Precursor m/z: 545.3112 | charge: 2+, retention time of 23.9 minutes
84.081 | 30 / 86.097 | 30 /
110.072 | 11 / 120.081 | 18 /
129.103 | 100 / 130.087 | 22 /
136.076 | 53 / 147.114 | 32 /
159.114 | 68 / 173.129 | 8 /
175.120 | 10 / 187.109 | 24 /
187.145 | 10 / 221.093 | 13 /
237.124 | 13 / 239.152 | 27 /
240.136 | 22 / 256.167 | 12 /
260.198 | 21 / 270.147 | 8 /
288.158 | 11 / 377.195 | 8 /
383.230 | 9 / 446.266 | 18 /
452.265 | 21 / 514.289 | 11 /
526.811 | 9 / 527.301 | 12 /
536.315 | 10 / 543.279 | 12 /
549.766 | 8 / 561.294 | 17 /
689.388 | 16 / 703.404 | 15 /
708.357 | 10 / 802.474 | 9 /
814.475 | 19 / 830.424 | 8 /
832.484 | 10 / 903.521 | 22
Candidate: SVTLKDGEIK
Confidence in the match: near certain, 99%
Modifications: none; Formula: C47H84N12O17; Theoretical neutral mass: 1088.6077 Da; Explained intensity: 64%; Backbone bonds with an ion: 7 of 9; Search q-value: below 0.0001; Neutral mass: 1088.608 Da; Order not fixed by the main ion series: S1-V2, G7-E8
Ions assigned:
84.081 | 30 <immonium K-17> / 86.097 | 30 <immonium L/I> /
110.072 | 11 <unassigned> / 120.081 | 18 <unassigned> /
129.103 | 100 <y(1)-18> / 130.087 | 22 <y(1)-17> /
136.076 | 53 <unassigned> / 147.114 | 32 <y(1)> /
159.114 | 68 <a(2)> / 173.129 | 8 <unassigned> /
175.120 | 10 <unassigned> / 187.109 | 24 <b(2)> /
187.145 | 10 <unassigned> / 221.093 | 13 <unassigned> /
237.124 | 13 <unassigned> / 239.152 | 27 <unassigned> /
240.136 | 22 <unassigned> / 256.167 | 12 <b(5)-18^2> /
260.198 | 21 <y(2)> / 270.147 | 8 <b(3)-18> /
288.158 | 11 <b(3)> / 377.195 | 8 <unassigned> /
383.230 | 9 <b(4)-18> / 446.266 | 18 <y(4)> /
452.265 | 21 <y(8)^2> / 514.289 | 11 <unassigned> /
526.811 | 9 <unassigned> / 527.301 | 12 <unassigned> /
536.315 | 10 <prec-18^2> / 543.279 | 12 <y(5)-18> /
549.766 | 8 <unassigned> / 561.294 | 17 <y(5)> /
689.388 | 16 <y(6)> / 703.404 | 15 <unassigned> /
708.357 | 10 <unassigned> / 802.474 | 9 <y(7)> /
814.475 | 19 <unassigned> / 830.424 | 8 <b(8)> /
832.484 | 10 <unassigned> / 903.521 | 22 <y(8)>

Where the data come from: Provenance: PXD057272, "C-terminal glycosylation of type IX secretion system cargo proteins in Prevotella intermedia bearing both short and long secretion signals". The sample is from Prevotella intermedia ATCC 25611 = DSM 20706. The sample: strain: ATCC 25611; medium: brain-heart infusion and tryptic soy broth with hemin, vitamin K and cysteine; time: 24 h growth. Protease used: trypsin. The experiment used Orbitrap Fusion Lumos as its mass spectrometer.